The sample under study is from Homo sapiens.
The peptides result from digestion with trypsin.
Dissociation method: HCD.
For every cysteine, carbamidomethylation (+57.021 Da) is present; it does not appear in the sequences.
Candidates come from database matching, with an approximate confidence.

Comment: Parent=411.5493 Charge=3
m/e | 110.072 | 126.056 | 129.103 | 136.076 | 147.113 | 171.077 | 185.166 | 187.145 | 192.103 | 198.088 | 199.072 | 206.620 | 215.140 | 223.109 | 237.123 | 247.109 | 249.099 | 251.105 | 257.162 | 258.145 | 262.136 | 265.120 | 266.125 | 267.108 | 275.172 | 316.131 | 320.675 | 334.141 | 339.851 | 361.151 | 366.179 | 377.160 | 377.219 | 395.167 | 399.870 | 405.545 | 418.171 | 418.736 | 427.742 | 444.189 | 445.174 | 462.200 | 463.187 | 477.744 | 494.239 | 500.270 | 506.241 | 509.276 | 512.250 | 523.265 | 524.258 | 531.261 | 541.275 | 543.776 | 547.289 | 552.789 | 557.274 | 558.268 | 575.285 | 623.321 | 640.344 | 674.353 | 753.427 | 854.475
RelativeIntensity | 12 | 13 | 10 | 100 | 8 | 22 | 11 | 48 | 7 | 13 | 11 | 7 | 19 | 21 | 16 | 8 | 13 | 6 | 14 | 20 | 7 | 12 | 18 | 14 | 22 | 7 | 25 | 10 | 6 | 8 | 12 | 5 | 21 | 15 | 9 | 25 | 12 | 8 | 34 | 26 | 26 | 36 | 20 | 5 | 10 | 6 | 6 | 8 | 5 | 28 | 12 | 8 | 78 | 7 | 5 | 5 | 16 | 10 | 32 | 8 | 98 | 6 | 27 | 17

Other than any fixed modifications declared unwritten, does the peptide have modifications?
Modifications to report: none.

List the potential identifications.
QSYTLVEHQK
Chance of being right: 99%

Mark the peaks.
  110.072 imm. H
  129.103 y1-H2O
  136.076 imm. Y
  147.113 y1
  187.145 internal TL-CO
  198.088 b2-H2O
  199.072 b2-NH3
  206.620 y3^2+
  215.140 internal TL
  223.109 internal SY-CO
  237.123 internal YT-CO
  247.109 internal YT-H2O
  249.099 internal EH-H2O
  251.105 internal SY
  257.162 y2-H2O
  258.145 y2-NH3
  262.136 y4-H2O^2+
  265.120 internal YT
  266.125 internal HQ
  267.108 internal EH
  275.172 y2
  320.675 y5^2+
  339.851 y8^3+
  361.151 b3-H2O
  366.179 internal VEH
  377.160 internal EHQ-H2O
  377.219 y6^2+
  395.167 internal EHQ
  405.545 precursor-H2O^3+
  418.736 y7-H2O^2+
  427.742 y7^2+
  462.200 b4-H2O
  463.187 b4-NH3
  494.239 internal VEHQ
  500.270 y8-H2O^2+
  509.276 y8^2+
  523.265 y4-H2O
  541.275 y4
  552.789 y9^2+
  575.285 b5-H2O
  623.321 y5-NH3
  640.344 y5
  674.353 b6-H2O
  753.427 y6
  854.475 y7